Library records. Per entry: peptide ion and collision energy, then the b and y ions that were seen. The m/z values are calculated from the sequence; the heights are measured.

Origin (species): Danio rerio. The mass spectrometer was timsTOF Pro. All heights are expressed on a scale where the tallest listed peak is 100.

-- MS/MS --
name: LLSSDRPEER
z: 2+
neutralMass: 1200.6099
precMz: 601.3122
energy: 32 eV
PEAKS
304.162[64] y2
433.204[66] y3
516.266[30] b5
530.257[100] y4
672.367[13] b6
898.463[86] b8
975.449[16] y8

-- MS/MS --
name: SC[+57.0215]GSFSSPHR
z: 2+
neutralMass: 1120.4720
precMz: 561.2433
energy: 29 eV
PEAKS
248.070[98] b2
305.091[90] b3
409.231[41] y3
496.263[57] y4
539.192[86] b5
583.295[100] y5
626.224[67] b6
730.363[88] y6
817.395[86] y7
874.417[71] y8

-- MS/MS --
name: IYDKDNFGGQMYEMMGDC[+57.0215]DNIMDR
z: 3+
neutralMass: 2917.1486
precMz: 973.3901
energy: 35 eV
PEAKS
277.155[23] b2
290.146[24] y2
392.182[12] b3
421.186[44] y3
505.733[22] b9²⁺
520.277[22] b4
534.270[19] y4
613.734[38] y10²⁺
635.282[53] b11²⁺
635.304[9] b5
648.313[31] y5
679.254[57] y11²⁺
716.814[42] b12²⁺
749.346[10] b6
763.340[42] y6
781.335[100] b13²⁺
846.855[21] b14²⁺
896.415[9] b7
912.375[36] b15²⁺
923.371[38] y7
940.886[19] b16²⁺
953.436[71] b8
998.400[47] b17²⁺
1010.458[52] b9
1038.398[42] y8
1078.415[46] b18²⁺
1095.419[44] y9
1138.516[9] b10
1192.950[42] b20²⁺
1226.460[52] y10
1249.492[9] b21²⁺
1321.508[19] y22²⁺
1357.500[10] y11
1372.526[9] b23²⁺
1432.620[17] b12
1486.543[19] y12
1649.606[22] y13

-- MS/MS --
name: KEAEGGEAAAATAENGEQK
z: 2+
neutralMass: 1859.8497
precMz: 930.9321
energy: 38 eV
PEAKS
275.171[49] y2
329.182[63] b3
458.225[67] b4
461.235[88] y4
515.246[80] b5
575.278[18] y5
701.310[100] b7
704.321[45] y6
772.347[96] b8
775.358[71] y7
843.384[41] b9
876.406[55] y8
914.421[18] b10
947.443[22] y9
985.458[45] b11
1018.480[43] y10
1086.506[76] b12
1089.517[61] y11
1289.597[45] y13